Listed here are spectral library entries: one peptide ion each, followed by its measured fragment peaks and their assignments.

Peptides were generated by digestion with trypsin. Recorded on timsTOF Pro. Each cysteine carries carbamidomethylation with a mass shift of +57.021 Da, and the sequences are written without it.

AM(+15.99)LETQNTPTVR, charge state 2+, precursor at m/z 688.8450
(1376.676, 1.000) = precursor
(1359.658, 0.261)
(1312.681, 0.182)
(1173.562, 0.029)
(1169.586, 0.019)
(1158.610, 0.191) = y10
(1155.544, 0.017)
(1141.587, 0.025) = y10-NH3
(1092.504, 0.022)
(1072.502, 0.133)
(1045.523, 0.240) = y9
(1029.519, 0.019)
(1027.504, 0.032) = y9-H2O
(944.473, 0.050)
(943.534, 0.033)
(943.465, 0.047)
(915.477, 0.213)
(905.396, 0.017) = b8
(882.440, 0.018)
(880.437, 0.019)
(872.455, 0.039)
(815.431, 0.099) = y7
(798.408, 0.016) = y7-NH3
(797.417, 0.019) = y7-H2O
(787.447, 0.023)
(723.341, 0.016)
(711.339, 0.019)
(680.321, 0.129) = precursor-NH3 2+
(679.836, 0.033) = precursor-H2O 2+
(673.301, 0.019)
(671.782, 0.018)
(670.833, 0.032)
(670.354, 0.024) = y6-NH3
(667.816, 0.017)
(667.347, 0.024)
(656.771, 0.016)
(653.324, 0.025) = y11 2+
(645.308, 0.028)
(644.274, 0.018)
(629.811, 0.016)
(607.780, 0.017)
(605.733, 0.020)
(602.227, 0.021)
(578.274, 0.016)
(573.337, 0.035) = y5
(570.802, 0.016) = y10-H2O 2+
(563.245, 0.015)
(554.266, 0.015)
(546.764, 0.016)
(529.244, 0.053)
(514.176, 0.016)
(497.247, 0.149)
(473.279, 0.031)
(472.287, 0.164) = y4
(463.725, 0.032)
(454.276, 0.021) = y4-H2O
(417.222, 0.018)
(411.707, 0.018)
(397.205, 0.016) = b4-CH4SO
(360.134, 0.039)
(332.175, 0.016)
(321.202, 0.015)
(277.087, 0.018)
(220.075, 0.019)
Assignment confidence: 95%

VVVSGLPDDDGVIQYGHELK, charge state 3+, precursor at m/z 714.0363
(1941.953, 0.151) = y18
(1842.893, 0.196) = y17
(1756.853, 0.043)
(1698.831, 0.067) = y15
(1585.746, 1.000) = y14
(1584.647, 0.046)
(1428.699, 0.072)
(1410.679, 0.051)
(1366.619, 0.035)
(1326.551, 0.080)
(1252.615, 0.049)
(1197.528, 0.033)
(1187.584, 0.082)
(1174.580, 0.031)
(1142.628, 0.064)
(1086.533, 0.087)
(1052.503, 0.039)
(987.521, 0.178) = y8
(971.485, 0.071) = y18 2+
(962.969, 0.029) = y18-NH3 2+
(955.487, 0.325)
(937.476, 0.032)
(874.438, 0.195) = y7
(857.421, 0.054) = y7-NH3
(856.401, 0.062)
(842.443, 0.026)
(842.405, 0.757)
(840.372, 0.120)
(824.398, 0.075)
(808.385, 0.031)
(784.378, 0.177) = y14-H2O 2+
(767.375, 0.029)
(746.383, 0.116) = y6
(728.323, 0.043)
(711.306, 0.030)
(706.328, 0.038)
(692.293, 0.039)
(687.338, 0.042) = y12 2+
(623.280, 0.041)
(622.321, 0.160)
(604.309, 0.030)
(599.294, 0.036)
(598.225, 0.156)
(591.258, 0.026)
(583.328, 0.031)
(583.316, 0.076) = y5
(571.235, 0.061)
(569.289, 0.062)
(560.304, 0.032)
(555.350, 0.027) = b6
(553.216, 0.035)
(500.164, 0.053) = internal PDDDG
(482.153, 0.036)
(475.218, 0.070)
(464.250, 0.047)
(457.209, 0.086)
(443.141, 0.069) = internal PDDD
(389.238, 0.040) = y3
(381.212, 0.064)
(357.216, 0.026) = internal VSGL
(344.179, 0.095)
(329.218, 0.053)
(328.111, 0.039) = internal PDD
(326.170, 0.138) = internal LPD
Assignment confidence: 99%

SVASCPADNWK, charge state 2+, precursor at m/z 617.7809
(1048.447, 0.564) = y9
(980.430, 0.061)
(977.409, 0.211) = y8
(973.375, 0.044)
(891.384, 0.123)
(890.382, 0.085) = y7
(873.358, 0.069) = y7-NH3
(868.298, 0.048)
(855.412, 0.052)
(752.333, 0.041)
(744.354, 0.083)
(734.368, 0.041)
(730.350, 1.000) = y6
(717.263, 0.049)
(713.323, 0.144) = y6-NH3
(712.342, 0.042) = y6-H2O
(705.344, 0.052)
(696.210, 0.040)
(685.339, 0.052)
(663.323, 0.040)
(632.352, 0.043)
(632.303, 0.177)
(629.299, 0.055)
(615.279, 0.052)
(608.721, 0.064)
(587.294, 0.077)
(584.242, 0.238) = b6-H2O
(572.258, 0.121)
(567.221, 0.178)
(562.255, 0.144) = y4
(561.688, 0.055)
(556.253, 0.129)
(556.182, 0.058)
(551.234, 0.041)
(534.227, 0.051)
(531.240, 0.052)
(525.169, 0.040)
(515.107, 0.060)
(514.198, 0.050)
(510.692, 0.044)
(507.804, 0.045)
(505.209, 0.052) = b5
(503.168, 0.048)
(498.133, 0.043)
(494.201, 0.078)
(486.201, 0.055)
(485.747, 0.051)
(463.659, 0.046)
(454.226, 0.040)
(443.199, 0.040)
(397.167, 0.173)
(379.575, 0.041)
(361.162, 0.052)
(361.132, 0.049)
(347.166, 0.040)
(345.176, 0.044) = b4
(345.138, 0.045)
(343.064, 0.040)
(336.096, 0.044)
(333.191, 0.210) = y2
(315.126, 0.045)
(301.091, 0.067)
(280.653, 0.067)
(273.133, 0.055)
Assignment confidence: 99%